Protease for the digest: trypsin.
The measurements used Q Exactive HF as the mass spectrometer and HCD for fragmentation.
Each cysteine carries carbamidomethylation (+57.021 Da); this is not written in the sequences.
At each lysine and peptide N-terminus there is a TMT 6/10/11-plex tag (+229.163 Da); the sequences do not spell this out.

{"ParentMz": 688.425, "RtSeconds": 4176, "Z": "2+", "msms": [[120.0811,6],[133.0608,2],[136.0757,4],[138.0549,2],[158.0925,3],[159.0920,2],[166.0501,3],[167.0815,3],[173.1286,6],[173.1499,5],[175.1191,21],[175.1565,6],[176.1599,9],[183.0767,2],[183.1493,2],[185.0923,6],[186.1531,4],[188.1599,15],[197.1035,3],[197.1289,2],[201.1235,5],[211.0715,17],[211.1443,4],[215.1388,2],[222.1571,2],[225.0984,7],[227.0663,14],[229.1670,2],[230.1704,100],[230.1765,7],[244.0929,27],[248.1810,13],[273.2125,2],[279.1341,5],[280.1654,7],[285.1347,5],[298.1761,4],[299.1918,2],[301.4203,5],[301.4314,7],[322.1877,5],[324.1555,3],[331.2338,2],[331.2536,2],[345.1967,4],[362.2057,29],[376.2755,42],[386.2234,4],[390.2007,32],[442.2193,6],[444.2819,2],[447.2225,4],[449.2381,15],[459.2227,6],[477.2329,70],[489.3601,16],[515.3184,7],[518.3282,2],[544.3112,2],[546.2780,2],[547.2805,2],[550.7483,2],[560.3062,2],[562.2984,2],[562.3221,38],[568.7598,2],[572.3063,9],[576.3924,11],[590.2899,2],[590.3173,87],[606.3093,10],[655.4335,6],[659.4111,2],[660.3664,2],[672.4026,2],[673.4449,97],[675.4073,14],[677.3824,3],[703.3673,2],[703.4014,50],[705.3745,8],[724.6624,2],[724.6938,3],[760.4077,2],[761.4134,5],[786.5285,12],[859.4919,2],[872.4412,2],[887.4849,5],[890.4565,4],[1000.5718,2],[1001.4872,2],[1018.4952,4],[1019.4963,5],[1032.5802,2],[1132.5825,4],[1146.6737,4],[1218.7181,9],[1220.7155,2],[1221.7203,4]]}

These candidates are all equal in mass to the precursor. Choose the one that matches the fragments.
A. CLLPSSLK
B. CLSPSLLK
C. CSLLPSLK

CSLLPSLK (C).

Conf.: very strong
Peaks accounted for:
230.1704,cleaved tag
673.4449,y4+
590.3173,b3+
477.2329,b2+
703.4014,b4+
376.2755,y1+
562.3221,a3+
390.2007,b1+
362.2057,a1+
489.3601,y2+
449.2381,a2+
675.4073,a4+
786.5285,y5+
576.3924,y3+
572.3063,b3-H2O+
280.1654,internal LPS-H2O
459.2227,b2-H2O+
185.0923,internal PS
173.1286,internal SL-CO
655.4335,y4-H2O+
887.4849,b6+
201.1235,internal SL
298.1761,internal LPS
211.1443,internal LP
167.0815,internal PS-H2O
859.4919,a6+
1000.5718,b7+
183.1493,internal LP-CO